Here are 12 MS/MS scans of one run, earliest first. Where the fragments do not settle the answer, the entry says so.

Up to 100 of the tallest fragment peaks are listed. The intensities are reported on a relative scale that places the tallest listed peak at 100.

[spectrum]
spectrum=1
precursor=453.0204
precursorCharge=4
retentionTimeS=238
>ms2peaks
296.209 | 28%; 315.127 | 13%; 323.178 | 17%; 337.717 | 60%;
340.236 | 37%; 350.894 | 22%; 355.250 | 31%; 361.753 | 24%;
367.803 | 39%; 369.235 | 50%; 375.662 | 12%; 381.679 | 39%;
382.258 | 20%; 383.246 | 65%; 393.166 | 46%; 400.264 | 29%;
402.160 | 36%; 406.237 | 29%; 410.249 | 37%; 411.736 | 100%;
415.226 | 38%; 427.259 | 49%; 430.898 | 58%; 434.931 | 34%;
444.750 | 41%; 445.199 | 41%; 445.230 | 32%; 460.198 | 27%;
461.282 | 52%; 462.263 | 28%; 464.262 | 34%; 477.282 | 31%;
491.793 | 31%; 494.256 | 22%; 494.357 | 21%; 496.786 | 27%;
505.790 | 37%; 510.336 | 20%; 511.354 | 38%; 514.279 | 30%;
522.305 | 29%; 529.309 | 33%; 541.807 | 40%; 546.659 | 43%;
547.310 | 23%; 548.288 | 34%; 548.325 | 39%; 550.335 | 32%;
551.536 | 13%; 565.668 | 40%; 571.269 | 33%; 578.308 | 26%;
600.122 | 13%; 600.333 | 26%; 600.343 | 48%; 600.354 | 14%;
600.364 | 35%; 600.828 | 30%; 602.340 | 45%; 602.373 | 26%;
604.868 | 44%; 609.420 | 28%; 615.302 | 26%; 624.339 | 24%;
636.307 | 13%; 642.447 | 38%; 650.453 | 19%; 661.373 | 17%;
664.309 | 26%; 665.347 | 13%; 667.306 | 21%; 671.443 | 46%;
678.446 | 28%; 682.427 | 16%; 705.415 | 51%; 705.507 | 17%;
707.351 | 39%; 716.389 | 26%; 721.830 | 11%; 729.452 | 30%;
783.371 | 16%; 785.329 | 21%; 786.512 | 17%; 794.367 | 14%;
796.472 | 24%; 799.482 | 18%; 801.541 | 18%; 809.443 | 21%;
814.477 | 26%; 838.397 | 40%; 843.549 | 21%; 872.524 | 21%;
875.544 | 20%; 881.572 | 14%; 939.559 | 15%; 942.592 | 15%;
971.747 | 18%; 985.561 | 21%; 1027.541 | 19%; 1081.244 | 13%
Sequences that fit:
  PKRKVSADGAAKAEPKR, 0.90
What each peak is: b5-H2O++ = 296.209 | b3 = 382.258 | y3-NH3 = 383.246 | y3 = 400.264 | b10-H2O++ = 496.786 | b10++ = 505.790 | y4 = 529.309 | y11-H2O++ = 548.288 | y5 = 600.343 | y12++ = 600.828 | b5 = 609.420 | b6-H2O = 678.446 | y7 = 799.482 | b16-NH3++ = 809.443

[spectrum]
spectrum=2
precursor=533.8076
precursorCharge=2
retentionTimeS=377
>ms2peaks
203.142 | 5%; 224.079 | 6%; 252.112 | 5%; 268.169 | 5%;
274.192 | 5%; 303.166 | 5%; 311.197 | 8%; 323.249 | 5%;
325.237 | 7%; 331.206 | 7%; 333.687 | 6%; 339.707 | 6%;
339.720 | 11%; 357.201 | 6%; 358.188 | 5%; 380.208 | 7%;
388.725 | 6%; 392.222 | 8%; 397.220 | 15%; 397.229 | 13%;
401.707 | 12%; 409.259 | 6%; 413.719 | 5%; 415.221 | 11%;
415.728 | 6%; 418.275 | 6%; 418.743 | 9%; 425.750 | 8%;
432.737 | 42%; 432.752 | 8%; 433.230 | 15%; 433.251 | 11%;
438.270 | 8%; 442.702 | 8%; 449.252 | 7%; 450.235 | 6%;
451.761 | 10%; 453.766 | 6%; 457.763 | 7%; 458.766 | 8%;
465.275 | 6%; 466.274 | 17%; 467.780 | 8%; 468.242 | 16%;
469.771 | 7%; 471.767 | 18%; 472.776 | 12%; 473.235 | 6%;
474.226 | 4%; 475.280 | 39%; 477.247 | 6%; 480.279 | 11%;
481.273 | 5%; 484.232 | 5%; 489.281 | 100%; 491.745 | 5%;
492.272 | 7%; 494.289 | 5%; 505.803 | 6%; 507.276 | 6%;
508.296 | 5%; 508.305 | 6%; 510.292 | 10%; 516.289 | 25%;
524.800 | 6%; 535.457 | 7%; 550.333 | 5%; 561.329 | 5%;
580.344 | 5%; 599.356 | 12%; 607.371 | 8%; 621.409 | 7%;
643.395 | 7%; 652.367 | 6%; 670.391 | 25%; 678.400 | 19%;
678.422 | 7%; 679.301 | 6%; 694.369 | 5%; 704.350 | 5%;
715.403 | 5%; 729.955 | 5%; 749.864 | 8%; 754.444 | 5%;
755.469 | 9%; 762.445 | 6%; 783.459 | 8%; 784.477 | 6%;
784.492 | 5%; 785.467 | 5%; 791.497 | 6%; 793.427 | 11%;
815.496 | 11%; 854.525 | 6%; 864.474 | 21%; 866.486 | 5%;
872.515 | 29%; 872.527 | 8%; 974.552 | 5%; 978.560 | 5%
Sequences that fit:
  GHGKKVADALA, 0.99
What each peak is: y2 = 203.142 | b3 = 252.112 | b7++ = 339.707 | b4 = 380.208 | b8++ = 397.220 | b9++ = 432.737 | b10-H2O++ = 480.279 | b10++ = 489.281 | b5 = 508.296 | precursor-H2O++ = 524.800 | b6 = 607.371 | b7 = 678.400 | b8 = 793.427 | y8 = 815.496 | y9-H2O = 854.525 | b9 = 864.474 | y9 = 872.515

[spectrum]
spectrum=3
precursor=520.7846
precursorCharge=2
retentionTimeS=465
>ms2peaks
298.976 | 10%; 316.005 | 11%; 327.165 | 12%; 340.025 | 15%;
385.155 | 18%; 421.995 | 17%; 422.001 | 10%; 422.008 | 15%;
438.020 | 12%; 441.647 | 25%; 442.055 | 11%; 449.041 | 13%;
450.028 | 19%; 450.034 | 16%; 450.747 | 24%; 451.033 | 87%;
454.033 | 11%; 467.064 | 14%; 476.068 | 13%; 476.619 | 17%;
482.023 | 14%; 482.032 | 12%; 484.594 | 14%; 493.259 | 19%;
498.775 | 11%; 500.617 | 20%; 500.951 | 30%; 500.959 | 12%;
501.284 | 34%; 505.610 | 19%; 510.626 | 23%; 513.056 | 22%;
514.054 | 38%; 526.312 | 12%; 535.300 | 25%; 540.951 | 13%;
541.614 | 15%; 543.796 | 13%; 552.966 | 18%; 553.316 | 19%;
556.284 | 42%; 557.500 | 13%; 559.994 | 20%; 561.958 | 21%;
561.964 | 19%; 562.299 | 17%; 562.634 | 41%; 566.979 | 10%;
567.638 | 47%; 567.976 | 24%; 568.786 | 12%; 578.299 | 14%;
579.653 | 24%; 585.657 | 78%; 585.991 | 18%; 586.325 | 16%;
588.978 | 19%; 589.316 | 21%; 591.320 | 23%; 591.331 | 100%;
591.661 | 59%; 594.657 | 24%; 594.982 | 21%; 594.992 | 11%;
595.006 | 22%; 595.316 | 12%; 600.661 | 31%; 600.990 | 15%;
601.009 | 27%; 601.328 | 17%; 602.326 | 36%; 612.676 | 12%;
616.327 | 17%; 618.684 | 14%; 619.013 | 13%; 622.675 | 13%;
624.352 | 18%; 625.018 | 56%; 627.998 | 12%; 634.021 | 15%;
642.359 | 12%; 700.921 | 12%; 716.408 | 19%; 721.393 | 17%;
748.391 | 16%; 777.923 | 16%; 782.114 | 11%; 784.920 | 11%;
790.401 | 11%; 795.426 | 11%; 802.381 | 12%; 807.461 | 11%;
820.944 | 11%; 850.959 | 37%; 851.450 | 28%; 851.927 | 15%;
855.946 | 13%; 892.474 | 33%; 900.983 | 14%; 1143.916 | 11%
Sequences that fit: not identified

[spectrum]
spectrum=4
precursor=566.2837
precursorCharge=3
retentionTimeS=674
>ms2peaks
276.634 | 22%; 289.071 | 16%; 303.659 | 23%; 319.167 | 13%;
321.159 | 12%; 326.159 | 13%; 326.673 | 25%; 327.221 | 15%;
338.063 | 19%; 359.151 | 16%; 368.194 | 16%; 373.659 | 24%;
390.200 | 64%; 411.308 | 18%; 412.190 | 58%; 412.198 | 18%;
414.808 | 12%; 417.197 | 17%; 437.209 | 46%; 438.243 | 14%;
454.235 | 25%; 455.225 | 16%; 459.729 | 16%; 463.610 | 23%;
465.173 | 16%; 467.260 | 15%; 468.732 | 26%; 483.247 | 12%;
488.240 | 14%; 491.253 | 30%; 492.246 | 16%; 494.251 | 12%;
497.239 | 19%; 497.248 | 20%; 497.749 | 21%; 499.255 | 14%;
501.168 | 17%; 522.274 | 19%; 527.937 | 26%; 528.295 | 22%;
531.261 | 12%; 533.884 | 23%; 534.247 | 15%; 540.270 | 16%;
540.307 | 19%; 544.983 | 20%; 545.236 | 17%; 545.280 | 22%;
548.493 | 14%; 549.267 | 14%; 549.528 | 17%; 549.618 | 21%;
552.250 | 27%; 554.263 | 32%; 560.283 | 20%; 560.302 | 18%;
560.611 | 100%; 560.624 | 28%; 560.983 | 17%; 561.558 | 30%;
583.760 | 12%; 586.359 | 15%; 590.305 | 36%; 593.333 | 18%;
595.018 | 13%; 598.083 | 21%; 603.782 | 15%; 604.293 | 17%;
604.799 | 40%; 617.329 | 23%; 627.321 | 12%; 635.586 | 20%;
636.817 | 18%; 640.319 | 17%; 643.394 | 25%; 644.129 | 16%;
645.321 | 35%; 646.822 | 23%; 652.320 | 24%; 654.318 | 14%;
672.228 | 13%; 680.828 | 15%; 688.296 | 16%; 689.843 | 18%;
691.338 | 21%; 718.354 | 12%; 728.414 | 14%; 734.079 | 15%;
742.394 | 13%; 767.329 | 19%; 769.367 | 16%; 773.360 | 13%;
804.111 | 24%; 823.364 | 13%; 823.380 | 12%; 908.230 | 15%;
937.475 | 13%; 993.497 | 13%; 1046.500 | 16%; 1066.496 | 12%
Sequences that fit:
  EERHVGDLGNVTAGKD, 0.99
What each peak is: b4++ = 276.634 | y3 = 319.167 | b5++ = 326.159 | y4 = 390.200 | b7++ = 412.190 | b8-H2O++ = 459.729 | b8++ = 468.732 | b9-H2O++ = 488.240 | y5 = 491.253 | b9++ = 497.239 | b4-H2O = 534.247 | b4 = 552.250 | b10++ = 554.263 | precursor-H2O+++ = 560.283 | precursor-NH3+++ = 560.611 | y6 = 590.305 | b12-H2O++ = 645.321 | b12++ = 654.318 | b13-H2O++ = 680.828 | b13++ = 689.843 | b14++ = 718.354 | b7 = 823.364 | y11 = 1046.500

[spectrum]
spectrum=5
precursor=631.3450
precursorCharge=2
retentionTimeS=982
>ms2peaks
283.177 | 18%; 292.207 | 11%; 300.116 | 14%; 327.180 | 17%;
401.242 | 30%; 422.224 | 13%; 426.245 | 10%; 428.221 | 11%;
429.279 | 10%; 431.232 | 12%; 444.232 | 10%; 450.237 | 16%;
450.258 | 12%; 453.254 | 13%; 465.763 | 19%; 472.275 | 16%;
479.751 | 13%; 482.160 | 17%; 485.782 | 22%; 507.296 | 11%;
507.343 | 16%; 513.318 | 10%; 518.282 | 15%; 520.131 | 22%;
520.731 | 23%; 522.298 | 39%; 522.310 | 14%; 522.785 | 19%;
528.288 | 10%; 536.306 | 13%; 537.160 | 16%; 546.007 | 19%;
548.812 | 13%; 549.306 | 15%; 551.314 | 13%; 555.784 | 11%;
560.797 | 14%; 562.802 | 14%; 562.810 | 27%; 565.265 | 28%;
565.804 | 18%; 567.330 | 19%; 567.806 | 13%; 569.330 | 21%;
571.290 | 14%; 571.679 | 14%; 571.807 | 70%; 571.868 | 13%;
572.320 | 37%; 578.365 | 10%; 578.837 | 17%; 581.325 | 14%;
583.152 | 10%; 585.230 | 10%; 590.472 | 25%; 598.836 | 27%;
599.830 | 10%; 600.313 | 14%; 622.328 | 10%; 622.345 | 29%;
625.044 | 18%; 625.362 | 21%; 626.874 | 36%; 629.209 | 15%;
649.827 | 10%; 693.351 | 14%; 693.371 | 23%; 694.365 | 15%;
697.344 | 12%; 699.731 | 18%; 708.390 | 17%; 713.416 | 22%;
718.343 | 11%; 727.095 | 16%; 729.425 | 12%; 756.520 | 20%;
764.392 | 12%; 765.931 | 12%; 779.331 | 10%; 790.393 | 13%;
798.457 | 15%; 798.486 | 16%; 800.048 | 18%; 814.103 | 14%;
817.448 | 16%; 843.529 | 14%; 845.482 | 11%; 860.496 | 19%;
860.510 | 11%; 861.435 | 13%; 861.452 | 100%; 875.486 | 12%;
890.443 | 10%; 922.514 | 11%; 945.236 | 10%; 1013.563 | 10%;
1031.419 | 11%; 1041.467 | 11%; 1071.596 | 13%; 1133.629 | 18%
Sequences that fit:
  (ac)-SGSKYKPAPLAT, 0.99
What each peak is: y4 = 401.242 | b8-H2O++ = 422.224 | b8++ = 431.232 | y5 = 472.275 | b9++ = 479.751 | y9-H2O++ = 485.782 | int. SKYK = 507.296 | b10++ = 536.306 | y6-H2O = 551.314 | b11-H2O++ = 562.810 | b5 = 565.265 | y6 = 569.330 | b11++ = 571.807 | precursor-H2O++ = 622.345 | b6 = 693.351 | y8 = 860.496 | b8 = 861.452 | b10 = 1071.596

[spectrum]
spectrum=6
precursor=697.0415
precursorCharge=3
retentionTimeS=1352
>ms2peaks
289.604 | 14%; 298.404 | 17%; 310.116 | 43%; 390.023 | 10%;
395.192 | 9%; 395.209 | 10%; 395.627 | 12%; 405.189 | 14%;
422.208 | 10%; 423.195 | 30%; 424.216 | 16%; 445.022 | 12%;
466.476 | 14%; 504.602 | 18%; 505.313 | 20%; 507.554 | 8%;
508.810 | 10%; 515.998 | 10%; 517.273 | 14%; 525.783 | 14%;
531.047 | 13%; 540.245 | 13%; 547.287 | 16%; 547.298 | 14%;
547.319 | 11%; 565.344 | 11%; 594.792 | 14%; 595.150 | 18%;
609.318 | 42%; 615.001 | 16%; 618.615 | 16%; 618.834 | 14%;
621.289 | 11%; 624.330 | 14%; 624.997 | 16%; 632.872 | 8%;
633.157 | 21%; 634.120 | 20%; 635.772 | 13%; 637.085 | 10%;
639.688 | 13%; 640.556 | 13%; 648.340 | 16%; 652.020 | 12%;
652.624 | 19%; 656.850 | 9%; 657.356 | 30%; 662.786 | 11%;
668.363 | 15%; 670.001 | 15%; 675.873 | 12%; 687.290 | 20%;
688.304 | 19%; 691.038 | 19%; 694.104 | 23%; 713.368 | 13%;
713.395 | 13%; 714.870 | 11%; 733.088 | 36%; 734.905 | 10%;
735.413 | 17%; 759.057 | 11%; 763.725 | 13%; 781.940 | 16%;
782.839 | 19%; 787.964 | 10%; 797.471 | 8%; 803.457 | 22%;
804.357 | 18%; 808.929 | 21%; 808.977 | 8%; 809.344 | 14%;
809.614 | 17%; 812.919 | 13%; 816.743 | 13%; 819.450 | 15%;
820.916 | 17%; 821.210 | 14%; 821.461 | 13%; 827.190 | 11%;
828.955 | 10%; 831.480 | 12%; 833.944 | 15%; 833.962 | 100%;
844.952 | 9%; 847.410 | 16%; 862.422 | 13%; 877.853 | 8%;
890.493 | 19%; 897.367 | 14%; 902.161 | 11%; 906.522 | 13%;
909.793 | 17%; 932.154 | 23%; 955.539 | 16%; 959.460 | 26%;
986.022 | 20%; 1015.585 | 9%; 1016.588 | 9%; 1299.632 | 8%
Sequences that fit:
  GDHIPTPQDLPQRKSSLVT, 0.90
What each peak is: b3 = 310.116 | b4-H2O = 405.189 | b4 = 423.195 | b6 = 621.289 | y17+++ = 639.688 | precursor-H2O+++ = 691.038 | y13++ = 734.905 | y13++ isotope = 735.413 | y15++ = 833.962 | y16++ = 890.493 | y9 = 1015.585 | y9 isotope = 1016.588 | b12 = 1299.632

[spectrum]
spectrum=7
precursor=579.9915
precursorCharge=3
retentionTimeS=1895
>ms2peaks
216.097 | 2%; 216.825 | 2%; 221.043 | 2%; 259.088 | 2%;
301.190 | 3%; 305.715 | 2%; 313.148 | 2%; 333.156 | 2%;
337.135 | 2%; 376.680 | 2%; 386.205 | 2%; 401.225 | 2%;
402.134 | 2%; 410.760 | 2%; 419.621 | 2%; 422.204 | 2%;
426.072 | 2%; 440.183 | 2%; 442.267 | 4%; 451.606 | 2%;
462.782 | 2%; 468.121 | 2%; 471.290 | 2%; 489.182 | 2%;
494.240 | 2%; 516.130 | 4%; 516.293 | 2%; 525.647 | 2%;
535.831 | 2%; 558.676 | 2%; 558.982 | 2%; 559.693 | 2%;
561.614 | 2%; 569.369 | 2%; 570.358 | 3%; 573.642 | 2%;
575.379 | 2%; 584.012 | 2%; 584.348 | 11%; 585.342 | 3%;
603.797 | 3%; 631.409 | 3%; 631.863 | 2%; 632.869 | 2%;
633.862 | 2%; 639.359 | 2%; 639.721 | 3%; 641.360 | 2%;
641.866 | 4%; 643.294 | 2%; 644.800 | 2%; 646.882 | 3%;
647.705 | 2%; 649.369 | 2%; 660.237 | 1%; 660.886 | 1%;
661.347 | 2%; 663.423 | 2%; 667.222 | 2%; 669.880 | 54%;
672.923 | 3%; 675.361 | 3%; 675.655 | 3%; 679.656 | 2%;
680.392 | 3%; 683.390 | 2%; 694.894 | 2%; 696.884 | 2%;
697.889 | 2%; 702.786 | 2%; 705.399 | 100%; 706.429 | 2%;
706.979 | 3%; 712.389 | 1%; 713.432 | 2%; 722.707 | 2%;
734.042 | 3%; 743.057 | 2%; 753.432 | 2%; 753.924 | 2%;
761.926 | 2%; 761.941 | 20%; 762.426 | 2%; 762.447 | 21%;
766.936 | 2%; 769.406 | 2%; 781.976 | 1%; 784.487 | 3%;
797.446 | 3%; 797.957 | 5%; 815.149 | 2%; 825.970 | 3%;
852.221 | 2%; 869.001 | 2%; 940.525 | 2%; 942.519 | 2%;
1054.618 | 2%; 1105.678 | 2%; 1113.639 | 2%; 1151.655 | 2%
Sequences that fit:
  SGAIAGNPLGVDRELLR, 0.99
What each peak is: b3 = 216.097 | y10++ = 584.348 | y12++ = 669.880 | y13-NH3++ = 696.884 | y13++ = 705.399 | y14-NH3++ = 753.432 | y14++ = 761.941 | y14++ isotope = 762.447 | y16++ = 825.970 | y8-NH3 = 940.525

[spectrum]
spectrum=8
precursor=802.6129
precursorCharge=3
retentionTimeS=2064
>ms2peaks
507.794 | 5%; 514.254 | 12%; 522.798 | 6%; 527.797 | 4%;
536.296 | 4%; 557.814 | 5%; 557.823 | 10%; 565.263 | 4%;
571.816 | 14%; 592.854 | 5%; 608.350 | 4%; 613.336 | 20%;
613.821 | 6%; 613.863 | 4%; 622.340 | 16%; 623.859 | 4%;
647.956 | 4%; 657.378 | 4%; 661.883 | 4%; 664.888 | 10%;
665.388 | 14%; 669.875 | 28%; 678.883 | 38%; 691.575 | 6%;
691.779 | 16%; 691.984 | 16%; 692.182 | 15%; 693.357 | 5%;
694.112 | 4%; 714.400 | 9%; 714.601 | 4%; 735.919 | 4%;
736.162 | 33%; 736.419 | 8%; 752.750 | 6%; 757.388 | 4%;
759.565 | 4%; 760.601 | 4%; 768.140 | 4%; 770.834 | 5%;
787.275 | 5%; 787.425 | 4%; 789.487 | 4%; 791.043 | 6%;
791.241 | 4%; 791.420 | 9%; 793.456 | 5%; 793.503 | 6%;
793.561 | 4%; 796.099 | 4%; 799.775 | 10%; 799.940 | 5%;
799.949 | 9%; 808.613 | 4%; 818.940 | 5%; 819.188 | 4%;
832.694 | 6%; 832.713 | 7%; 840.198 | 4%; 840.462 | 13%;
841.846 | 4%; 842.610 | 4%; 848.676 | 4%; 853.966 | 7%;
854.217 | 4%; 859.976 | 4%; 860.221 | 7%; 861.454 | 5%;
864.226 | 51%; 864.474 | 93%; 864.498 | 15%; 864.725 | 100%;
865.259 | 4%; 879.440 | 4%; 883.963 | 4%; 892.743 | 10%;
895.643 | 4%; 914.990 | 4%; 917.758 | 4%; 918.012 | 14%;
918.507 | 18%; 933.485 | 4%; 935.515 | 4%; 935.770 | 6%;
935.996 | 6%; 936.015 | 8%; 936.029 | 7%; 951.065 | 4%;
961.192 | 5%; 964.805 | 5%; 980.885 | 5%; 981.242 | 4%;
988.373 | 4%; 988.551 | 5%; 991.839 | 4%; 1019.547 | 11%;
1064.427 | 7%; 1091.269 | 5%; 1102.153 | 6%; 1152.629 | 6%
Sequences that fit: no peptide assigned

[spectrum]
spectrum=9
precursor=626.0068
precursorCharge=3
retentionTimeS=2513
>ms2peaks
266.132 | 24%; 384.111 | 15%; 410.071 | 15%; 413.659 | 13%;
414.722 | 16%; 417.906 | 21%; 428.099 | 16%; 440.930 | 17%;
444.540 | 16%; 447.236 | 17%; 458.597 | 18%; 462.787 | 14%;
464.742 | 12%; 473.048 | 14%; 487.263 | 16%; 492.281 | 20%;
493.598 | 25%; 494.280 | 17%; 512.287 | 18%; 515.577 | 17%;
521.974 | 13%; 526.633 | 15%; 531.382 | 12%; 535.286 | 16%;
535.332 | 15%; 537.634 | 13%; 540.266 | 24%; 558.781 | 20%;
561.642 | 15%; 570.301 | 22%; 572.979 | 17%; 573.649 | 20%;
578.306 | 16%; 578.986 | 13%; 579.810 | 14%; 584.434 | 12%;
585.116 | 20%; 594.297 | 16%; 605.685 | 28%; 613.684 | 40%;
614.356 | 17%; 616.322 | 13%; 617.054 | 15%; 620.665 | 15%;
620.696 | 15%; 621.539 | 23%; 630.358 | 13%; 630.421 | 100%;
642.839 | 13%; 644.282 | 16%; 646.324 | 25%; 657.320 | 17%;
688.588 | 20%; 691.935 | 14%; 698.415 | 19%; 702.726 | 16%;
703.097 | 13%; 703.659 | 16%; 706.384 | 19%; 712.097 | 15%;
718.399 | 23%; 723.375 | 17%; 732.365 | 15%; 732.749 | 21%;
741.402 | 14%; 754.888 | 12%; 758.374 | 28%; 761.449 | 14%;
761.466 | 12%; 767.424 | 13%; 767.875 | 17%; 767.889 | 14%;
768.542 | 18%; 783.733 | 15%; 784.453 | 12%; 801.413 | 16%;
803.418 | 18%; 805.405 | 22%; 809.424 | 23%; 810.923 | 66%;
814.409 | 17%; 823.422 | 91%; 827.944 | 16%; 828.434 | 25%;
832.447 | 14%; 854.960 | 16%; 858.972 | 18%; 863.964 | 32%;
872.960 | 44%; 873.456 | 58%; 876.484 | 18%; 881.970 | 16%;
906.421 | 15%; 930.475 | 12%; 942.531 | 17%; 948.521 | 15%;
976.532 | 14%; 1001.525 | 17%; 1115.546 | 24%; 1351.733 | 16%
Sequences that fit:
  LWDRGLSTADMTKGLVL, 0.99
What each peak is: b7++ = 414.722 | y12-NH3++ = 616.322 | y6 = 630.421 | b6 = 741.402 | b14-NH3++ = 758.374 | y7 = 761.466 | b15-H2O++ = 814.409 | b15++ = 823.422 | b7 = 828.434 | b16-H2O++ = 863.964 | b16++ = 872.960 | y16-NH3++ = 873.456 | y8 = 876.484 | y16++ = 881.970 | b10 = 1115.546

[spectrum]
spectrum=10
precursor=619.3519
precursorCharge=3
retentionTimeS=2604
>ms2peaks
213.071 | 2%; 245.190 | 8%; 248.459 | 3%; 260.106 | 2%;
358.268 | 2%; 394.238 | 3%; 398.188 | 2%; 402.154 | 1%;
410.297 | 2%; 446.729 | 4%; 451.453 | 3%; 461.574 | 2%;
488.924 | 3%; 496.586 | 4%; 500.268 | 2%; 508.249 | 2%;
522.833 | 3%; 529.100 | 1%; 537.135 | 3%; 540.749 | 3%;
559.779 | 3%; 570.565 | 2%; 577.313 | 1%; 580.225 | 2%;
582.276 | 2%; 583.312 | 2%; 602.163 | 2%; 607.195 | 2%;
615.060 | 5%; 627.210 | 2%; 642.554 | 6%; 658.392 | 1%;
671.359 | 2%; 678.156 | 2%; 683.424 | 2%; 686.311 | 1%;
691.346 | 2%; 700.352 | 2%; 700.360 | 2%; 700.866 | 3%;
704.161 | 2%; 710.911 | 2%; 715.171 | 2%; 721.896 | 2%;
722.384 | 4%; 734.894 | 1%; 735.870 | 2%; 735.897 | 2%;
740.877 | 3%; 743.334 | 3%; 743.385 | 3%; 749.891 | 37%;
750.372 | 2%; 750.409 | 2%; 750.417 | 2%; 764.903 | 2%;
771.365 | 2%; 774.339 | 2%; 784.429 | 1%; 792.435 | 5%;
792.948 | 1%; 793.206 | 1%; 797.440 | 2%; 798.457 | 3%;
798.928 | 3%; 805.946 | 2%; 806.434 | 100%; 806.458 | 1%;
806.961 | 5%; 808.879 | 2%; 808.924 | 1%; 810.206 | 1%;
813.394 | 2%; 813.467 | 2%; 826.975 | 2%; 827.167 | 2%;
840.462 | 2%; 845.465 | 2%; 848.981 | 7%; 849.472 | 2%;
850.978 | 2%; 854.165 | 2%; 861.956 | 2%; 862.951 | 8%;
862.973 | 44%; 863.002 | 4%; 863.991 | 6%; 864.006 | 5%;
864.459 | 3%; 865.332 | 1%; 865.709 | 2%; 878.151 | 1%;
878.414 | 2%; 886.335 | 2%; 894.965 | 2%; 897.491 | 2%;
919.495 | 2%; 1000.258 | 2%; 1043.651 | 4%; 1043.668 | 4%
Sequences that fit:
  ETRPGSGQPVRFSVLLL, 0.99
What each peak is: y2 = 245.190 | y3 = 358.268 | b8-H2O++ = 398.188 | b11++ = 583.312 | y12++ = 658.392 | b13-H2O++ = 691.346 | b13++ = 700.360 | b13++ isotope = 700.866 | b14-H2O++ = 740.877 | b14++ = 749.891 | b15-H2O++ = 797.440 | b15++ = 806.434 | b8 = 813.394 | y15++ = 813.467 | b16++ = 862.973 | y16++ = 864.006 | y9 = 1043.668

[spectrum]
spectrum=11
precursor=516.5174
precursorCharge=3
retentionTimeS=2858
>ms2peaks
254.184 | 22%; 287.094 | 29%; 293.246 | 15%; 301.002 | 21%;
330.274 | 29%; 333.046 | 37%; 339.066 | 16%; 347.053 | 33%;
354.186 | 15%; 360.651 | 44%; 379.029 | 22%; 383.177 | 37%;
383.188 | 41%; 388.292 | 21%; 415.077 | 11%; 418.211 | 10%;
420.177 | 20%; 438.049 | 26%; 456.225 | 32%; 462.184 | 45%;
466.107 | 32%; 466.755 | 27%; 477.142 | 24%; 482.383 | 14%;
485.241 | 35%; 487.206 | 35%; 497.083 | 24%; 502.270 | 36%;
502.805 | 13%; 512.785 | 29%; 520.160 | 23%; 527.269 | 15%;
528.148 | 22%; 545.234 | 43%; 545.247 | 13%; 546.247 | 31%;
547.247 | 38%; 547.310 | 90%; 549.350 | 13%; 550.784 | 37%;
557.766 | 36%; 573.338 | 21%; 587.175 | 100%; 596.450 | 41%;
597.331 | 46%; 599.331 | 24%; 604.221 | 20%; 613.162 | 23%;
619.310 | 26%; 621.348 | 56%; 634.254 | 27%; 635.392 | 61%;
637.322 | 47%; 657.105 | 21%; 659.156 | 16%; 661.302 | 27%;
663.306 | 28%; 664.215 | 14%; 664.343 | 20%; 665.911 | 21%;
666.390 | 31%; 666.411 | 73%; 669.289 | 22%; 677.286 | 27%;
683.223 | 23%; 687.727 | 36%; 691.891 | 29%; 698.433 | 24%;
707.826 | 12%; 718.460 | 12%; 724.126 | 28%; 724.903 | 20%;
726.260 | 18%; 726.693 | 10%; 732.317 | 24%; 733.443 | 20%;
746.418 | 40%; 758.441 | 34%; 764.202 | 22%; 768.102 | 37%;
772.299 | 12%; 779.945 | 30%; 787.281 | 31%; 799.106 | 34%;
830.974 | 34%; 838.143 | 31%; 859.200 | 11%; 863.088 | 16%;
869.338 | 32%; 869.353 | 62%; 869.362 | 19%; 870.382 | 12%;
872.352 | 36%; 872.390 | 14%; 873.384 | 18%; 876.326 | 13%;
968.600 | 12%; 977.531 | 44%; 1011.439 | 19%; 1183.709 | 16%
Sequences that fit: no reliable match

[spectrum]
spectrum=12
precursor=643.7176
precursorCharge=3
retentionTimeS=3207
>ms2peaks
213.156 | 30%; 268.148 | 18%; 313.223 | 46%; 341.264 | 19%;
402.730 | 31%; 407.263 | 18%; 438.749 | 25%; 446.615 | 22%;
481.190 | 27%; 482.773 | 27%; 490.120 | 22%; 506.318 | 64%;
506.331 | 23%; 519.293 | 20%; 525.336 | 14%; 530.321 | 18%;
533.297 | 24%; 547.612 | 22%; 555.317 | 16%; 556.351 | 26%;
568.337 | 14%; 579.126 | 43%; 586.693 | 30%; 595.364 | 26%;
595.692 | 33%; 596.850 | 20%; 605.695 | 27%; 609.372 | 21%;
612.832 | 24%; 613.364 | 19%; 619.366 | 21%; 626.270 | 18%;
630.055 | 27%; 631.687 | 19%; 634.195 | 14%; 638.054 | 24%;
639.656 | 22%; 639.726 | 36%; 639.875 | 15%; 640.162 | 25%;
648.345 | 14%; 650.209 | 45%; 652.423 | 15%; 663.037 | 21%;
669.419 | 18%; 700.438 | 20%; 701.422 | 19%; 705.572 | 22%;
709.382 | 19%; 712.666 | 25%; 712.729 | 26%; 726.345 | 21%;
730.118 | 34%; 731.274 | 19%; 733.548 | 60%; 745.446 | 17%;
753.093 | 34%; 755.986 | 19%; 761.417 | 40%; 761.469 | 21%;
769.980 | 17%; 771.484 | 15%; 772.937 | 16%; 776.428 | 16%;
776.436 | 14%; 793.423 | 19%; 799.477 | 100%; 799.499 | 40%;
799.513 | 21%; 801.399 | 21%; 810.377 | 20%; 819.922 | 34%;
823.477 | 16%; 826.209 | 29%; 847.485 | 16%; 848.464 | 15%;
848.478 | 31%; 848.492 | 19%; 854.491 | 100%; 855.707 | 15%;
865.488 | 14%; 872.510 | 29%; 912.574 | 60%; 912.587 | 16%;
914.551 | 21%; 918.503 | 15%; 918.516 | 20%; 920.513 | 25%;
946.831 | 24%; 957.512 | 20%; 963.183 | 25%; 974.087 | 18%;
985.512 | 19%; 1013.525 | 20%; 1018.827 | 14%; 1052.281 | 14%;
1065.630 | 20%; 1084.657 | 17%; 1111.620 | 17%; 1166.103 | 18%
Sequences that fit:
  (ac)-ALLRGVFIVAAKRTPFGA, 0.90
What each peak is: b9++ = 506.318 | precursor-NH3+++ = 638.054 | y6 = 648.345 | b6 = 652.423 | b14-NH3++ = 761.469 | b14++ = 769.980 | a7 = 771.484 | y7 = 776.436 | b7 = 799.477 | y8 = 847.485 | b8 = 912.574 | y9 = 918.516 | b10-NH3 = 1065.630

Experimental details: The sample material stems from Mus musculus. Experimental condition: material: liver; extract: endogenous peptide extract. Digestion protocol: none (no protease). Instrument for these spectra: timsTOF HT.